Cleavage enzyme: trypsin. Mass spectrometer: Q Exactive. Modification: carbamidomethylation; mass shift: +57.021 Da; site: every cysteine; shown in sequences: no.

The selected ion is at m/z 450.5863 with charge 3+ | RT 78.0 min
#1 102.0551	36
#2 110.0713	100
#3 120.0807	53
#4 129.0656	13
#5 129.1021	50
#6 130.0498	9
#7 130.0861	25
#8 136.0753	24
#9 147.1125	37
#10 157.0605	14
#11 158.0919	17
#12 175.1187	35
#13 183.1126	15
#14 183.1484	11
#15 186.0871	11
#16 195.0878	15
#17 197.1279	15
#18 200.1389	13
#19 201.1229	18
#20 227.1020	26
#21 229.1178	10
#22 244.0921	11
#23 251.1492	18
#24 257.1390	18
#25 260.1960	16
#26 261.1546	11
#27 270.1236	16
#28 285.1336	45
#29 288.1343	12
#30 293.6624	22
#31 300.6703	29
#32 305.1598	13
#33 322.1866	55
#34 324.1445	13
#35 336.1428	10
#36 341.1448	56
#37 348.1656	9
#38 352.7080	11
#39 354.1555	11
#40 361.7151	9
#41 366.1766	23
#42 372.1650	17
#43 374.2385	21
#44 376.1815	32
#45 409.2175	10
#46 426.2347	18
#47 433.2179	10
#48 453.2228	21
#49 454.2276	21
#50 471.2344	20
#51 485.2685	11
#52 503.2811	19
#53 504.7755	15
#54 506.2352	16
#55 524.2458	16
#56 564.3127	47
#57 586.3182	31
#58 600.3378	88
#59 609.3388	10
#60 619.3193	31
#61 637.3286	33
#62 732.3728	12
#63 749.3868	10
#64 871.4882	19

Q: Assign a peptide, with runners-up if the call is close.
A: LDLHGTLPENLK
Confidence in the match: high

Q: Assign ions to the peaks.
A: 147.1125 y1; 260.1960 y2; 374.2385 y3; 503.2811 y4; 600.3378 y5; 300.6703 y5++; 871.4882 y8; 504.7755 y9++; 229.1178 b2; 637.3286 b6; 129.1021 y1-H2O; 130.0861 y1-NH3; 485.2685 y4-H2O; 619.3193 b6-H2O; 201.1229 a2; 341.1448 internal PEN; 366.1766 internal DLH; 409.2175 internal LHGT; 454.2276 internal LPEN; 102.0551 E immonium; 110.0713 H immonium

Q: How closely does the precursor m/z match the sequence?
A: The calculated m/z equals 450.5856; accordingly, the error equals +1.5 ppm.

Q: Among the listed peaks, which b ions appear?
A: b2 and b6.

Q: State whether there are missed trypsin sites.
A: No, none.